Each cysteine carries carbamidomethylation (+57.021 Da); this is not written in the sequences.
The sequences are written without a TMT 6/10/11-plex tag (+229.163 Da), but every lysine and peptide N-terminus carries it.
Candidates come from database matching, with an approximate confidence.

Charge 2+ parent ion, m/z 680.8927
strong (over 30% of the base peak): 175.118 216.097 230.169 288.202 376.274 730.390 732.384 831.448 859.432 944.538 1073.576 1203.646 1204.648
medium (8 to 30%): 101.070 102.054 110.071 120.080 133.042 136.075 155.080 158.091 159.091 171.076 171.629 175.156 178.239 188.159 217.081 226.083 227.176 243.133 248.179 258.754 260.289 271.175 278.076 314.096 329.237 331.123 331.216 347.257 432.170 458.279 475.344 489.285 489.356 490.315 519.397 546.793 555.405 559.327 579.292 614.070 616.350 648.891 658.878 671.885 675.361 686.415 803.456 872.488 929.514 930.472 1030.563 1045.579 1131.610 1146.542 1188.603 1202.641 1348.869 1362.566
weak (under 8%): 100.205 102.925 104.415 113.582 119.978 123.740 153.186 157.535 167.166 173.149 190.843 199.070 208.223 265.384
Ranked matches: {"TTGWGVLEIR": "99%"}
PTMs: only the fixed ones | Formula: C59[13C]4H102N15[15N]O17 | Monoisotopic mass: 1359.7713 Da | Explained intensity: 45% | Cleavages seen: 9 of 9 | From protein: Phospholipase B-like (PLBD1, A0ABI7ZFE1) | Position in protein: 94-103 | Precursor neutral mass: 1359.771 Da | Residues the ladder does not order: none
Ions assigned: 175.118 is y1; 288.202 is y2; 686.415 is y6; 872.488 is y7; 929.514 is y8; 1030.563 is y9; 331.216 is b1; 489.285 is b3; 675.361 is b4; 732.384 is b5; 831.448 is b6; 944.538 is b7; 1073.576 is b8; 158.091 is y1-NH3; 271.175 is y2-NH3; 803.456 is a6; 1045.579 is a8; 671.885 is precursor-H2O(2+); 102.054 is E immonium; 159.091 is W immonium; 230.169 is whole tag

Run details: Sample origin: Felis catus. Sample details: material: kidney cortex. Digestion was done with trypsin. Instrument | Orbitrap Fusion Lumos.